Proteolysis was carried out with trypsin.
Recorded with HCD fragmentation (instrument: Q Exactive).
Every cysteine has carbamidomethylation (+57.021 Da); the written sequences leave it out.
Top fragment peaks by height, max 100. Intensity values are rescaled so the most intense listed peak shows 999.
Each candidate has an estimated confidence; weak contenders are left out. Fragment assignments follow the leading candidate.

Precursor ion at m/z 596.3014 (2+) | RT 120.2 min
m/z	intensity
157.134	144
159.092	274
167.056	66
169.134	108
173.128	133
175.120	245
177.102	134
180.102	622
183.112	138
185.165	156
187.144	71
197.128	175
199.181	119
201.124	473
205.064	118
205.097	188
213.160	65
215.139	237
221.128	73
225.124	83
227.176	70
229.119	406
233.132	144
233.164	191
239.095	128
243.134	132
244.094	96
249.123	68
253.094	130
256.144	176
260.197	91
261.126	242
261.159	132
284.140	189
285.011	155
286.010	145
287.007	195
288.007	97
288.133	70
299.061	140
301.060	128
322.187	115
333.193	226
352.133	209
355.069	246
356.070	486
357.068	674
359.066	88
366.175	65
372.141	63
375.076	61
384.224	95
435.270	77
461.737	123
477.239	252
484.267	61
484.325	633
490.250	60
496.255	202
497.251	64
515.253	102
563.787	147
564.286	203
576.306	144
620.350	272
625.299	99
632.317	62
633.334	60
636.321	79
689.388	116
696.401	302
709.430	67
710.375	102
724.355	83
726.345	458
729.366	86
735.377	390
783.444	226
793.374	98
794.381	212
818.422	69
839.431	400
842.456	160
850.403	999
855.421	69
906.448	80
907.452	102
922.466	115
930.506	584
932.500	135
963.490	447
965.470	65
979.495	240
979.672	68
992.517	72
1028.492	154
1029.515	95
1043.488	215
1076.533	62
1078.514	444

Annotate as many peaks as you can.
175.120 y1 +R, 322.187 y2 +F, 435.270 y3 +L, 620.350 y5 +NA, 735.377 y6 +D, 850.403 y7 +D, 963.490 y8 +I, 1078.514 y9 +D, 229.119 b2 +LD, 201.124 a2

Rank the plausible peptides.
LDIDDNALFR [0.99]
Looks chimeric with: FGM(+15.99)ITEYWK, 2+, precursor 595.78. Ions: 205.097 b2, 333.193 y2, 352.133 b3, 496.255 y3, 625.299 y4, 726.345 y5, 839.431 y6, 1043.488 y8